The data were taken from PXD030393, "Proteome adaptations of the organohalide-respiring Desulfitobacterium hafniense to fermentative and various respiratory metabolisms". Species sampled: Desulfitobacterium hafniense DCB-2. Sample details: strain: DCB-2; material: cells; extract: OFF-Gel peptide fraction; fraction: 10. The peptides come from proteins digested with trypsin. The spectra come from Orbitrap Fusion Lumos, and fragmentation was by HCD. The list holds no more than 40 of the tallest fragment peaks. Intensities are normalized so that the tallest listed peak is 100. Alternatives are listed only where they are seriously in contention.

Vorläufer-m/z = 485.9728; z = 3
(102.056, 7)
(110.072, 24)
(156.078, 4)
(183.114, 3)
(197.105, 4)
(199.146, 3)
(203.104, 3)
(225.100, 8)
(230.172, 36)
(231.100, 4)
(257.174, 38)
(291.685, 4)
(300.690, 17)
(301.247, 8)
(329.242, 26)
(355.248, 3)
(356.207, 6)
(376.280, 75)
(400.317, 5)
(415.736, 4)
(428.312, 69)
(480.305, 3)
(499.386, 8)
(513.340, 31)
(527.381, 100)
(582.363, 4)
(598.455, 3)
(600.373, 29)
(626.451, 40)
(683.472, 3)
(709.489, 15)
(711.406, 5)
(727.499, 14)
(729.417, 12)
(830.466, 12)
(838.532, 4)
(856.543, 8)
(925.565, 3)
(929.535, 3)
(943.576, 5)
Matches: {"(+229.16)-VVVVTESHK(+229.16)": "confident"}
PTMs: a TMT 6/10/11-plex tag on the N-terminus and a TMT 6/10/11-plex tag on K9 | Matched intensity: 97% | Backbone bonds with an ion: 8 of 8 | Protein: S-layer domain protein (Dhaf_0491, B8FU09) | Position in protein: 521-529 | Organism: Desulfitobacterium hafniense | Precursor neutral mass: 1454.897 Da
Peak assignments:
  102.056 imm(E)
  110.072 imm(H)
  197.105 internal SH-CO
  199.146 internal VV
  203.104 internal TE-CO
  225.100 internal SH
  230.172 intact tag
  231.100 internal TE
  257.174 y(2)++
  291.685 y(3)-H2O++
  300.690 y(3)++
  301.247 a(1)+
  329.242 b(1)+
  356.207 y(4)-H2O++
  376.280 y(1)+
  400.317 a(2)+
  415.736 y(5)++
  428.312 b(2)+
  499.386 a(3)+
  513.340 y(2)+
  527.381 b(3)+
  582.363 y(3)-H2O+
  598.455 a(4)+
  600.373 y(3)+
  626.451 b(4)+
  709.489 b(5)-H2O+
  711.406 y(4)-H2O+
  727.499 b(5)+
  729.417 y(4)+
  830.466 y(5)+
  838.532 b(6)-H2O+
  856.543 b(6)+
  925.565 b(7)-H2O+
  929.535 y(6)+
  943.576 b(7)+